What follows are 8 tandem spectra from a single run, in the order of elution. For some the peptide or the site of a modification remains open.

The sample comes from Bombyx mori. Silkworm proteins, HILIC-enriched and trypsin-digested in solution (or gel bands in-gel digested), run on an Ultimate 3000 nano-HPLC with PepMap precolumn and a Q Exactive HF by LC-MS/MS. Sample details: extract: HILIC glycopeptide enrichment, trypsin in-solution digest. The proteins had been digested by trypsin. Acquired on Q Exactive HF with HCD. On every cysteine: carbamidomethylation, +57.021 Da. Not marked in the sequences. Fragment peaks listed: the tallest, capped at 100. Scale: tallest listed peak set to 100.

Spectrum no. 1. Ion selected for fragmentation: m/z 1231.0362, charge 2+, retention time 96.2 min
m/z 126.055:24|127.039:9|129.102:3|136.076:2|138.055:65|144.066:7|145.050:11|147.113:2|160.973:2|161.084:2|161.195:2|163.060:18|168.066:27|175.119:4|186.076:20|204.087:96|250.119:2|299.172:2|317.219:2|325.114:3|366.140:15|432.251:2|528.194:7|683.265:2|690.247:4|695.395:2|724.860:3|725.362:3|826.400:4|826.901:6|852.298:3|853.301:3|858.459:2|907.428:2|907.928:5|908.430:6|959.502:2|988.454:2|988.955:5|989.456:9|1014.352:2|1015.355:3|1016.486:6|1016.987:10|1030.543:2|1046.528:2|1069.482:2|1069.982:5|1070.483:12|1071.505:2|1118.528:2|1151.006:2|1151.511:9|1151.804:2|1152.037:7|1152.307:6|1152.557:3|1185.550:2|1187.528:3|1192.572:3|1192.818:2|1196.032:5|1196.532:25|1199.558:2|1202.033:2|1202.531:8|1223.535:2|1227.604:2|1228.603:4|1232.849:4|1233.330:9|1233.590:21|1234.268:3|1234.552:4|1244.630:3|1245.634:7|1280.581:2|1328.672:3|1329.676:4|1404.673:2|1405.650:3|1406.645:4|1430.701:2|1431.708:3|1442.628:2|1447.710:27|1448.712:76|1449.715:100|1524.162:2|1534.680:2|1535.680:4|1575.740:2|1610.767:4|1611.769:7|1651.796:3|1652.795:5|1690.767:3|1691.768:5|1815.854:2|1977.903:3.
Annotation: no ion series assigned
Possible identities: unassigned

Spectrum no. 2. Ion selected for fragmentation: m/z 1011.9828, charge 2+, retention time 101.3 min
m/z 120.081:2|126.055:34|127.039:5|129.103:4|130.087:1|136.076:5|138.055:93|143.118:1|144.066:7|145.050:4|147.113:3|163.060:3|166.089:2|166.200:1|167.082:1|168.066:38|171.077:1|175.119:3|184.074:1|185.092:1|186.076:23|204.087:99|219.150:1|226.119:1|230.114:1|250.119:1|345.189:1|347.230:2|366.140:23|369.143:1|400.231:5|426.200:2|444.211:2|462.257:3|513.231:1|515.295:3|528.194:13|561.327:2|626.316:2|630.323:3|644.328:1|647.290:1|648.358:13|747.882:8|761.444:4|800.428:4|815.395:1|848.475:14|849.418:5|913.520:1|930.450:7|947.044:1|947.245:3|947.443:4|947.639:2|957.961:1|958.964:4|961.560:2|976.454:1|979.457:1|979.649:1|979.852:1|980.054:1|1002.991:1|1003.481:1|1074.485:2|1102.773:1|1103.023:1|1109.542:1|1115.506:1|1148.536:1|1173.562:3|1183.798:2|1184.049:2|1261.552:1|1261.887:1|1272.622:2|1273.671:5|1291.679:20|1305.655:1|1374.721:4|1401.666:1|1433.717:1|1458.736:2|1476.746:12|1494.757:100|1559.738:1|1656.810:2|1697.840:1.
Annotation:
147.113  y1 +K
347.230  y3 +SL
462.257  y4 +D
561.327  y5 +V
648.358  y6 +S
761.444  y7 +I
848.475  y8 +S
961.560  y9 +I
444.211  b4
644.328  b6 +SI
129.103  y1-18
130.087  y1-17
426.200  b4-18
513.231  b5-18
626.316  b6-18
138.055  HexNAc fragment oxonium
144.066  HexNAc fragment oxonium
168.066  HexNAc-2H2O oxonium
186.076  HexNAc-H2O oxonium
204.087  HexNAc oxonium
366.140  HexHexNAc oxonium
528.194  Hex2HexNAc oxonium
747.882  Y1^2+
849.418  Y2^2+
930.450  Y3^2+
1291.679  Y0
1494.757  Y1
1697.840  Y2
Possible identities:
1) ESNISISVDSLK, glycosylated (about 730 Da of glycan, composition uncertain), taking the precursor as the M+1 isotope peak, 0.90

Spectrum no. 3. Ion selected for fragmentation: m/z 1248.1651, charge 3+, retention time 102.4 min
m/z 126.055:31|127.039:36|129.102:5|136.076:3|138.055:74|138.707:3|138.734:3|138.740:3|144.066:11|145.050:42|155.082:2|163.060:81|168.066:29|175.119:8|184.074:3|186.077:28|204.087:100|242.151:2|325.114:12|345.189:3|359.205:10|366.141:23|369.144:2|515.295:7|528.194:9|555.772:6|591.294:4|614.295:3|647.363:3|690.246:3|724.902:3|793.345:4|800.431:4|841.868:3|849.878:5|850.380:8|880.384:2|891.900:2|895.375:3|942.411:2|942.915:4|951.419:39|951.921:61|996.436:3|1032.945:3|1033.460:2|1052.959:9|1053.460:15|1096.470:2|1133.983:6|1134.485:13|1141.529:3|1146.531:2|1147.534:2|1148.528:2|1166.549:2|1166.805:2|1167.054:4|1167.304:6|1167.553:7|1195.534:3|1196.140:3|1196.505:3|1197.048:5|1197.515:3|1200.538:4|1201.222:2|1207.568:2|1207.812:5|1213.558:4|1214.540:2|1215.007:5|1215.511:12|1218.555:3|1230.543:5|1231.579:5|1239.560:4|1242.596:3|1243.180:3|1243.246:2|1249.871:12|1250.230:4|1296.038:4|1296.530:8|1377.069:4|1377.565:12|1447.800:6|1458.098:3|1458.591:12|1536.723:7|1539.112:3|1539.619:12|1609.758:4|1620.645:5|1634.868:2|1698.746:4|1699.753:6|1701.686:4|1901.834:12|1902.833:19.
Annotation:
175.119  y1 +R
359.205  y3 +PS
591.294  y5 +TM
793.345  y7 +SD
880.384  y8 +S
138.055  HexNAc fragment oxonium
144.066  HexNAc fragment oxonium
168.066  HexNAc-2H2O oxonium
186.077  HexNAc-H2O oxonium
204.087  HexNAc oxonium
366.141  HexHexNAc oxonium
528.194  Hex2HexNAc oxonium
849.878  Y0^2+
951.419  Y1^2+
1052.959  Y2^2+
1133.983  Y3^2+
1215.007  Y4^2+
1296.038  Y5^2+
1698.746  Y0
1901.834  Y1
850.380  Y0^2+ isotope
951.921  Y1^2+ isotope
1053.460  Y2^2+ isotope
1134.485  Y3^2+ isotope
1215.511  Y4^2+ isotope
1296.530  Y5^2+ isotope
1699.753  Y0 isotope
1902.833  Y1 isotope
Possible identities:
1) IPTDMFNSSDTMPSR carrying about 2044 Da of N-glycan of unsettled composition, 0.90

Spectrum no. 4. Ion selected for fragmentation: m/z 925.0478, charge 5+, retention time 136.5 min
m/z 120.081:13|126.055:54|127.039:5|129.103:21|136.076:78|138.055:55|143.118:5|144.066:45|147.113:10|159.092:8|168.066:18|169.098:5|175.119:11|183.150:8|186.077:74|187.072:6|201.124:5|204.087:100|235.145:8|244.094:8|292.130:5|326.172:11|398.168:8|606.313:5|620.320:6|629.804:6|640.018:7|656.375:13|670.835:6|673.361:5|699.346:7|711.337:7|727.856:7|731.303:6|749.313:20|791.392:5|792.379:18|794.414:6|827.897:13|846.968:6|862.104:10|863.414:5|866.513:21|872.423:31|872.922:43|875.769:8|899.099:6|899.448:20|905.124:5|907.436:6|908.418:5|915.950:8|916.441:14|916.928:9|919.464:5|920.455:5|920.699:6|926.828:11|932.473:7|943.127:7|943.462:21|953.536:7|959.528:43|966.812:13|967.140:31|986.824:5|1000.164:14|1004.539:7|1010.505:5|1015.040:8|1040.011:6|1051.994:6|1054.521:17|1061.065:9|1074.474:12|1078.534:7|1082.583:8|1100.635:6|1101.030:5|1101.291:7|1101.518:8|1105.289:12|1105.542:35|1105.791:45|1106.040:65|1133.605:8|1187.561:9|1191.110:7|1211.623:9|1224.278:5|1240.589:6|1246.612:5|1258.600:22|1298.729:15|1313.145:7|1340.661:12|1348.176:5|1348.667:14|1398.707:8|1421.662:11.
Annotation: no ion series assigned
Possible identities: unidentified

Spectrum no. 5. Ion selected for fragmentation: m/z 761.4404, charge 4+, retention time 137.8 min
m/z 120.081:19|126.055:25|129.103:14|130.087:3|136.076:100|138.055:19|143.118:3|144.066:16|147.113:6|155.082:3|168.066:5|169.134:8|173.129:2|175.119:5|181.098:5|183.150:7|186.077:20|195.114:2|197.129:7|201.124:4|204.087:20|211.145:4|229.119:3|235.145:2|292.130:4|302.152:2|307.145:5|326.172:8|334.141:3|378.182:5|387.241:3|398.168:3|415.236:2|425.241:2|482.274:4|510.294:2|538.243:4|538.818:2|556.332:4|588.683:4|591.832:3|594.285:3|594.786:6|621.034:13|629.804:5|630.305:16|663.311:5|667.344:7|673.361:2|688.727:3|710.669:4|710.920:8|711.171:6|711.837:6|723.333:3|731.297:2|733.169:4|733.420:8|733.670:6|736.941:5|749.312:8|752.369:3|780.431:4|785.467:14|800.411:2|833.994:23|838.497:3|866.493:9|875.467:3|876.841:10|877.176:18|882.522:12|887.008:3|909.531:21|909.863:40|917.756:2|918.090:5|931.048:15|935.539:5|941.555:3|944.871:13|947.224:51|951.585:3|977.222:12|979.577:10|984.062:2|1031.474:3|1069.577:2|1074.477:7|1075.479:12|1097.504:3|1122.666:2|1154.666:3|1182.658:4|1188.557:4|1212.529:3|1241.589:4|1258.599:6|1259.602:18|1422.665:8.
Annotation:
175.119  y1 +R
1122.666  y10
736.941  y13^2+ +PPR
785.467  y14^2+ +P
833.994  y15^2+ +P
556.332  y15^3+
882.522  y16^2+ +P
588.683  y16^3+
931.048  y17^2+ +P
621.034  y17^3+
877.176  y24^3+
909.531  y25^3+ +P
211.145  b2 +IP
415.236  b4 +GF
866.493  b8
979.577  b9 +I
538.818  b10^2+ +P
482.274  y4-17
183.150  a2
387.241  a4
838.497  a8
951.585  a9
138.055  HexNAc fragment oxonium
144.066  HexNAc fragment oxonium
168.066  HexNAc-2H2O oxonium
186.077  HexNAc-H2O oxonium
204.087  HexNAc oxonium
710.669  Y0^4+
947.224  Y0^3+
302.152  internal PGF
120.081  F immonium
710.920  Y0^4+ isotope
711.171  Y0^4+ 2nd isotope
909.863  y25^3+ isotope
Possible identities:
1) IPGFPRPTIPPPPPPRPTIQAILPNR with O-linked sugar of composition HexNAc1 (+203.079 Da); the site is not settled, 0.90

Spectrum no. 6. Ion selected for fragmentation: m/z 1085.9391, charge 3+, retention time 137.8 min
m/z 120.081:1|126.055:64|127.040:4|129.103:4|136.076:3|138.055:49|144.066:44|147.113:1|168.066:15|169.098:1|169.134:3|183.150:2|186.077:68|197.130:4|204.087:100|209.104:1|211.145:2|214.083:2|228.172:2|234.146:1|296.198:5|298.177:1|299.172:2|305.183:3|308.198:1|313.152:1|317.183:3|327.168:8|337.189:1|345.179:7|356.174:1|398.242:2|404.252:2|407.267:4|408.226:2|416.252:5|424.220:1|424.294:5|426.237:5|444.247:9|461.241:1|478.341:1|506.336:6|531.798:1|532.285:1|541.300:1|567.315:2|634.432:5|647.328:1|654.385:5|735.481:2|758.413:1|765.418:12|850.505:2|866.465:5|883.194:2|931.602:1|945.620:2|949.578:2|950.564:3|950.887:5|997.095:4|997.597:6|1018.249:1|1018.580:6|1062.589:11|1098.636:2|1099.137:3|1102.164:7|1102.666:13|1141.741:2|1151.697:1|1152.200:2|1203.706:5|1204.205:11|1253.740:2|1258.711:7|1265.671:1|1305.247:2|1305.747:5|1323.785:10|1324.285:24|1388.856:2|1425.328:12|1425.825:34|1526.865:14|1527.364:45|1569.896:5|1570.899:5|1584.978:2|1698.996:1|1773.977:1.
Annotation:
147.113  y1 +K
234.146  y2 +S
305.183  y3 +A
404.252  y4 +V
567.315  y5 +Y
765.418  y7 +PT
866.465  y8 +T
1062.589  y10 +PV
531.798  y10^2+
1258.711  y12 +PV
1569.896  y15 +PTI
997.095  y19^2+
1102.164  y21^2+ +PL
1151.697  y22^2+ +V
345.179  b4
444.247  b5 +V
541.300  b6 +P
654.385  b7 +L
850.505  b9 +PV
949.578  b10 +V
1388.856  b14
1584.978  b16 +PV
129.103  y1-18
214.083  b3-18
327.168  b4-18
426.237  b5-18
317.183  a4
416.252  a5
138.055  HexNAc fragment oxonium
144.066  HexNAc fragment oxonium
168.066  HexNAc-2H2O oxonium
186.077  HexNAc-H2O oxonium
204.087  HexNAc oxonium
1323.785  Y0^2+
1425.328  Y1^2+
169.134  internal VP-28
183.150  internal PL-28
197.130  internal VP
211.145  internal PL
228.172  internal VK
296.198  internal PVV
298.177  internal PVT
308.198  internal PLP
407.267  internal VPLP
424.294  internal PVVK
461.241  internal PTYV
506.336  internal PLPVV
634.432  internal PLPVVK
136.076  Y immonium
997.597  y19^2+ isotope
1102.666  y21^2+ isotope
1152.200  y22^2+ isotope
1324.285  Y0^2+ isotope
1425.825  Y1^2+ isotope
1570.899  y15 isotope
Possible identities:
1) GSSIVPLPVVKPTIPVPVTPTYVASK and O-linked sugar of composition HexNAc3 (+609.238 Da), position not fixed by the fragments, 0.90

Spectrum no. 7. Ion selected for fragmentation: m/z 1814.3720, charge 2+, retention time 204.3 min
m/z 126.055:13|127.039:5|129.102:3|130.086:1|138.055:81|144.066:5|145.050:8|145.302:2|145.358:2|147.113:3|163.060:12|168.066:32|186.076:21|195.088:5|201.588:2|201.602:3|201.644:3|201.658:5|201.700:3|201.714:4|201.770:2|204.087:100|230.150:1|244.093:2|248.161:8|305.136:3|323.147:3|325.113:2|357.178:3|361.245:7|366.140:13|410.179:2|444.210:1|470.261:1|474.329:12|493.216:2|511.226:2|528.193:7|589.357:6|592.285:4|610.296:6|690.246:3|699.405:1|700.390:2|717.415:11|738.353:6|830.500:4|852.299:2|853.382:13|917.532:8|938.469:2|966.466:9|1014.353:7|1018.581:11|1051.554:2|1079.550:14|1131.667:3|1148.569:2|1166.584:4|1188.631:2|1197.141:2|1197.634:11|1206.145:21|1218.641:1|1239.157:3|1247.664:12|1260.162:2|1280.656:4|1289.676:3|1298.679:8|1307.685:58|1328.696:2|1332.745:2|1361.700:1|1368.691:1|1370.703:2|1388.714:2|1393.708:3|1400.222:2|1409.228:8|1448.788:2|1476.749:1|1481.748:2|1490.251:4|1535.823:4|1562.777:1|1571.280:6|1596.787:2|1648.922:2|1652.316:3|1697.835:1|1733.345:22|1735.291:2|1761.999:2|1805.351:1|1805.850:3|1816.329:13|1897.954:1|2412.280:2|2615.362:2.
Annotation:
147.113  y1 +K
248.161  y2 +T
361.245  y3 +L
474.329  y4 +L
589.357  y5 +D
717.415  y6 +Q
830.500  y7 +I
917.532  y8 +S
1018.581  y9 +T
1131.667  y10 +I
1332.745  y12 +SN
195.088  b2 +HG
323.147  b3 +Q
410.179  b4 +S
511.226  b5 +T
610.296  b6 +V
738.353  b7 +Q
853.382  b8 +D
966.466  b9 +L
1079.550  b10 +L
1166.584  b11 +S
1393.708  b13 +NI
129.102  y1-18
130.086  y1-17
230.150  y2-18
699.405  y6-18
700.390  y6-17
305.136  b3-18
493.216  b5-18
592.285  b6-18
1148.569  b11-18
1476.749  b14-18
938.469  a9
1051.554  a10
138.055  HexNAc fragment oxonium
144.066  HexNAc fragment oxonium
168.066  HexNAc-2H2O oxonium
186.076  HexNAc-H2O oxonium
204.087  HexNAc oxonium
366.140  HexHexNAc oxonium
528.193  Hex2HexNAc oxonium
1206.145  Y0^2+
1307.685  Y1^2+
1409.228  Y2^2+
1490.251  Y3^2+
1571.280  Y4^2+
1652.316  Y5^2+
244.093  internal QD
357.178  internal QDL
444.210  internal TVQD
470.261  internal QDLL
Possible identities:
1) HGQSTVQDLLSNITSIQDLLTK carrying about 1216 Da of N-glycan of unsettled composition, 0.90

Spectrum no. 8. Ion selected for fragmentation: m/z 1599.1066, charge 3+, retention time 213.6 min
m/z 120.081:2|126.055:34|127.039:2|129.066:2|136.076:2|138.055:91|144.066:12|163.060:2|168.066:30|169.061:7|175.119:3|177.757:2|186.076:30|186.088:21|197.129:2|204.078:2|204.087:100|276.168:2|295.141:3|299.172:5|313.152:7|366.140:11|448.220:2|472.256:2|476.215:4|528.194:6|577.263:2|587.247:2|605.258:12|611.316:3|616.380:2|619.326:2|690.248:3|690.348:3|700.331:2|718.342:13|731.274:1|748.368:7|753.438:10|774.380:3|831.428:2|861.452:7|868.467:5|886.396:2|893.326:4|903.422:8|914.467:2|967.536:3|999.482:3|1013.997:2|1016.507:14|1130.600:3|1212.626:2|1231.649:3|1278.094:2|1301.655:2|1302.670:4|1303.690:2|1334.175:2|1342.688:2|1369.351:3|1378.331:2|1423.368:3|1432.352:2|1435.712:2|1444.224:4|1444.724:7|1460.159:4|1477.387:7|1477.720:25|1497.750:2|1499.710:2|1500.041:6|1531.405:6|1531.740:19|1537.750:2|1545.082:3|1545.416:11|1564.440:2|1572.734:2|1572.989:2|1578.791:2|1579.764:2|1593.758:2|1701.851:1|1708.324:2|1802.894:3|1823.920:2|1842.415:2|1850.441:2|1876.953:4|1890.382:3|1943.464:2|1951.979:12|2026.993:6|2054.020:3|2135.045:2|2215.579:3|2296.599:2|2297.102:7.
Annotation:
175.119  y1 +R
276.168  y2 +T
616.380  y5 +NLI
753.438  y6 +H
868.467  y7 +D
967.536  y8 +V
1130.600  y9 +Y
1231.649  y10 +T
1823.920  y15
1342.688  y22^2+
186.088  b2 +GQ
299.172  b3 +I
611.316  b6 +PSQ
774.380  b7 +Y
903.422  b8 +E
1016.507  b9 +I
1212.626  b11 +PV
1876.953  b16
1334.175  y22-17^2+
169.061  b2-17
886.396  b8-17
999.482  b9-17
138.055  HexNAc fragment oxonium
144.066  HexNAc fragment oxonium
168.066  HexNAc-2H2O oxonium
186.076  HexNAc-H2O oxonium
204.087  HexNAc oxonium
366.140  HexHexNAc oxonium
528.194  Hex2HexNAc oxonium
1301.655  Y1^3+
1369.351  Y2^3+
1423.368  Y3^3+
1477.387  Y4^3+
1531.405  Y5^3+
1850.441  Y0^2+
1951.979  Y1^2+
2215.579  Y4^2+
2296.599  Y5^2+
197.129  internal PV
295.141  internal PSQ-18
313.152  internal PSQ
472.256  internal PVFQ
476.215  internal PSQY
605.258  internal PSQYE
619.326  internal PVFQF
718.342  internal PSQYEI
748.368  internal PVFQFE
120.081  F immonium
136.076  Y immonium
1477.720  Y4^3+ isotope
1531.740  Y5^3+ isotope
2297.102  Y5^2+ isotope
Possible identities:
1) GQIPSQYEIPVFQFEIPYFNATYVDHNLITR plus an N-glycan near 1095 Da; its composition is open, 0.90